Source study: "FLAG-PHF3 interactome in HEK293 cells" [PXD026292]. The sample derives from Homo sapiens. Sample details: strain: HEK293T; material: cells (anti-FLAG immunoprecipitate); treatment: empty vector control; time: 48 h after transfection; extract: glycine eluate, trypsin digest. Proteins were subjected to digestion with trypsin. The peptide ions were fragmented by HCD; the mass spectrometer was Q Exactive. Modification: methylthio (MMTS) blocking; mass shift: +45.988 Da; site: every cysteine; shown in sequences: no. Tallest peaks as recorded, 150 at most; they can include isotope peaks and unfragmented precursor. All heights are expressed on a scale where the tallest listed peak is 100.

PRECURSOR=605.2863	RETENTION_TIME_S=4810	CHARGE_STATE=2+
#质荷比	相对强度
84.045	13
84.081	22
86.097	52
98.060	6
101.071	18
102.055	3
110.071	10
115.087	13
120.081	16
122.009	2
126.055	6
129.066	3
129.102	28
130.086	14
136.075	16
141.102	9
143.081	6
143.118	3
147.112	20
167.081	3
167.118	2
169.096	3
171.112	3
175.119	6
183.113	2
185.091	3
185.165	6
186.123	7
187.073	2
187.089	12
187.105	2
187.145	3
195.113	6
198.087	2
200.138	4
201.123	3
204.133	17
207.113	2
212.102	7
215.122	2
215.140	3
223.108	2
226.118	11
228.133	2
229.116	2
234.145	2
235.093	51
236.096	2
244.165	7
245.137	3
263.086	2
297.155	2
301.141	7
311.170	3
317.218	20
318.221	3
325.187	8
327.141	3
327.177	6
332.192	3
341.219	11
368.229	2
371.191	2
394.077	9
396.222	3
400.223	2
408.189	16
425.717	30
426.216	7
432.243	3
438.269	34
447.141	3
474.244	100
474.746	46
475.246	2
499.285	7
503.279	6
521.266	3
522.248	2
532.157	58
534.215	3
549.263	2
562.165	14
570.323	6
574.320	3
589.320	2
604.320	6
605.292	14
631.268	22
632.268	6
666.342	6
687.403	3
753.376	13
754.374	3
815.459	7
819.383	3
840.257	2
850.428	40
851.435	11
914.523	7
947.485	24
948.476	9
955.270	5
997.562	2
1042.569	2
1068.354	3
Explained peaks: 84.08 imm. K-17; 86.10 imm. L/I; 122.01 a1; 129.10 y1-18; 130.09 y1-17; 136.08 imm. Y; 143.12 int LG-28; 147.11 y1; 167.08 int PS-18; 167.12 int PP-28; 171.11 int LG; 185.09 int PS; 186.12 y2-18; 187.11 y2-17; 195.11 int PP; 201.12 int DL-28; 204.13 y2; 229.12 int DL; 235.09 a2; 236.10 a2 13C; 263.09 b2; 317.22 y3; 318.22 y3 13C; 425.72 y8^2+; 426.22 y8^2+ 13C; 432.24 y4; 474.24 y9^2+; 474.75 y9^2+ 13C; 475.25 y9^2+ 13C2; 503.28 y5; 534.22 int PSYAD; 631.27 int PPSYAD; 632.27 int PPSYAD 13C; 666.34 y6; 753.38 y7; 754.37 y7 13C; 850.43 y8; 851.44 y8 13C; 947.49 y9
First choice: CIPPSYADLGK 99%
Theoretical neutral mass: 1208.5570 Da
Error: +0.9 ppm
Intensity explained: 57%
Bond coverage: 9 of 10
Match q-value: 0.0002
Protein: Non-selective voltage-gated ion channel VDAC2 (VDAC2, P45880)
Protein positions: 13-23
Organism: Homo sapiens